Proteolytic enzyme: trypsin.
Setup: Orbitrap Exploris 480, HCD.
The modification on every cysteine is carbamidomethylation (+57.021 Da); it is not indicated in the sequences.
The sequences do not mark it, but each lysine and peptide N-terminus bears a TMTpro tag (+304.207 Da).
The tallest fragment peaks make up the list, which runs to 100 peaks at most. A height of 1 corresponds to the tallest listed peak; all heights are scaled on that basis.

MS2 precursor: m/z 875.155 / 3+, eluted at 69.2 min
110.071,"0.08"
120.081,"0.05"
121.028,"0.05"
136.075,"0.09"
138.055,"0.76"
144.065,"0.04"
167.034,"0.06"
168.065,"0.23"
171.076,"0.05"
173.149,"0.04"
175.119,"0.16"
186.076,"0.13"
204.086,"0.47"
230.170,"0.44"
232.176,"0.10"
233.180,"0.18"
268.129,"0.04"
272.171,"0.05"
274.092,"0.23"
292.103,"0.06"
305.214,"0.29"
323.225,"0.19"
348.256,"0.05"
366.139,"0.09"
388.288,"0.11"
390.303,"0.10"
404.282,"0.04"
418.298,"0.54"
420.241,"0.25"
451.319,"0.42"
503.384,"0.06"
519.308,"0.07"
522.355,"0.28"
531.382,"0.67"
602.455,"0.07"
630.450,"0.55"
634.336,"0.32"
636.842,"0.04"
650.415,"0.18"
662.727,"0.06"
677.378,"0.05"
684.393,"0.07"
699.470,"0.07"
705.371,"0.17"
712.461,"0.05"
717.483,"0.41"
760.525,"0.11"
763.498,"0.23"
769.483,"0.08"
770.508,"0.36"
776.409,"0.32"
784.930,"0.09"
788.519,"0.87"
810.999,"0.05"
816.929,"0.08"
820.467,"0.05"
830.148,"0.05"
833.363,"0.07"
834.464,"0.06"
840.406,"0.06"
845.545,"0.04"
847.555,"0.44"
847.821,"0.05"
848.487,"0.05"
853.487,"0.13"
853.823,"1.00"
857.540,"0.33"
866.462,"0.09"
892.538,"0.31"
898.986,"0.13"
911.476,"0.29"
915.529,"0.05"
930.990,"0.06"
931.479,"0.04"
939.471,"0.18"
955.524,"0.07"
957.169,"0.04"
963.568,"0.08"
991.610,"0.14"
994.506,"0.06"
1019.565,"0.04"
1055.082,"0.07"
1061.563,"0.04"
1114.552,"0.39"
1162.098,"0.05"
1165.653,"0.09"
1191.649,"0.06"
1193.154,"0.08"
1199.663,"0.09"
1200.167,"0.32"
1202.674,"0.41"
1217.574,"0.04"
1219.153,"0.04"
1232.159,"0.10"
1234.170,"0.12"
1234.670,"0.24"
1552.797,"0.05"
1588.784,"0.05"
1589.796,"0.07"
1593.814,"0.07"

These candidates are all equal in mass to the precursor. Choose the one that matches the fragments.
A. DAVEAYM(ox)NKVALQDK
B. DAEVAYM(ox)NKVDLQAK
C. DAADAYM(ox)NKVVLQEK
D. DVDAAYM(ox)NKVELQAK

The answer is D. Matched b and y ions: 2 for A, 6 for B, 2 for C and 17 for D.

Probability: 0.99
Fragment matches: 451.319 y1 | 522.355 y2 | 650.415 y3 | 763.498 y4 | 892.538 y5 | 991.610 y6 | 712.461 y7^2 | 769.483 y8^2 | 420.241 b1 | 519.308 b2 | 634.336 b3 | 705.371 b4 | 776.409 b5 | 939.471 b6 | 816.929 b9^2 | 866.462 b10^2 | 930.990 b11^2 | 915.529 y10-H2O^2 | 677.378 a4 | 911.476 a6 | 853.823 p-CH4SO^3 | 136.075 imm Y | 305.214 intact tag